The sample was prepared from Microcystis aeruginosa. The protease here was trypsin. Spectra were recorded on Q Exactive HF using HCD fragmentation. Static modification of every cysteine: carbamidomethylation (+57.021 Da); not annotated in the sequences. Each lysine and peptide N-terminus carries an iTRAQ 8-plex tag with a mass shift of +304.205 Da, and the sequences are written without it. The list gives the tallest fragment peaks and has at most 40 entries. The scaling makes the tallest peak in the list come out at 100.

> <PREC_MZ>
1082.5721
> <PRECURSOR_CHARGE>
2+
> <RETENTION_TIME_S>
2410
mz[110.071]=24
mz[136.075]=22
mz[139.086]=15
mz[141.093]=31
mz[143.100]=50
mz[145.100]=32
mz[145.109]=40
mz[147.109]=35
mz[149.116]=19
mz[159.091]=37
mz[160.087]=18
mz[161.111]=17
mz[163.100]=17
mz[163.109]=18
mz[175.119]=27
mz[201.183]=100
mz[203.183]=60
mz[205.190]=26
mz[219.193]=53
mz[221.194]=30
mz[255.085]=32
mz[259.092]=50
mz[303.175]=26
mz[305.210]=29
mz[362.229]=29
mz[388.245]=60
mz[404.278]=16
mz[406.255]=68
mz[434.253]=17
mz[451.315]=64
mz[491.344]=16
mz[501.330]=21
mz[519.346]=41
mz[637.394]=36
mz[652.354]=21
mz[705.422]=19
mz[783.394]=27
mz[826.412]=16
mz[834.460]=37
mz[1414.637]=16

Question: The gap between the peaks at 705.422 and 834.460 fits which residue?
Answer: Spacing 129.038 -> glutamate (E), residue mass 129.043.

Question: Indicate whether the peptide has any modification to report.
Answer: No, nothing to report.

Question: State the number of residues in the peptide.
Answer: 11 residues in total.

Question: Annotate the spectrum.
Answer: Y immonium 136.075, W immonium 159.091, intact tag 305.210, b1 406.255, y1 451.315, a2 491.344, b2-H2O 501.330, b2 519.346, y2 637.394, b3 705.422, b4 834.460, b8 1414.637

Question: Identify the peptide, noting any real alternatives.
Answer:
- TIWEYCQEIWK - 0.99